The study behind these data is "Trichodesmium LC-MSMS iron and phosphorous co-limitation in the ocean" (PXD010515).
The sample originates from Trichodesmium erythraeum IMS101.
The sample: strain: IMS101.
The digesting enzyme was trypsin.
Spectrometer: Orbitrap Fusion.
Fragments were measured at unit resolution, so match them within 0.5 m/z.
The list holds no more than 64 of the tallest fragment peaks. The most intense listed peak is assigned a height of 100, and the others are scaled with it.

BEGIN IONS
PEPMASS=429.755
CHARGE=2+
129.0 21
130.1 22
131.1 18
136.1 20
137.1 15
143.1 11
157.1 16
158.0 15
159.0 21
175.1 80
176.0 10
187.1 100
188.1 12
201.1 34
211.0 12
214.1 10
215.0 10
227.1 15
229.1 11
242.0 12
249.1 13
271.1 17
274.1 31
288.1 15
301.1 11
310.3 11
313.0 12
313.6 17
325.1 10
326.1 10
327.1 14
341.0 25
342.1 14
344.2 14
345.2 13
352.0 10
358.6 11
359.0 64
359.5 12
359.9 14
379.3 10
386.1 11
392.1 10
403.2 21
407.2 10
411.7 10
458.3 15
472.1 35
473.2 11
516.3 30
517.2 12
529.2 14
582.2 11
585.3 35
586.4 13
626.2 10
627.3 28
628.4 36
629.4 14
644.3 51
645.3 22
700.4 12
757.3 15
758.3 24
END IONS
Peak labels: y1 +R 175.1, y2 +I 288.1, y3 +A 359.0, y4 +I 472.1, y5 +L 585.3, y6 +D 700.4, y7 +G 757.3, y7^2+ 379.3, b2 +TG 159.0, b3 +D 274.1, y2-NH3 271.1, y4 13C 473.2, y5 13C 586.4
Candidates, best first:
1. TGDLIAIR [99%]
Modifications: none; Chemical formula: C37H67N11O12; Theoretical neutral mass: 857.4971 Da; Bonds covered: 7 of 7; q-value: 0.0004; Source protein: RNA-binding S4 (Tery_4198, Q10X22); Taxon: Trichodesmium erythraeum; Residues the ladder does not order: none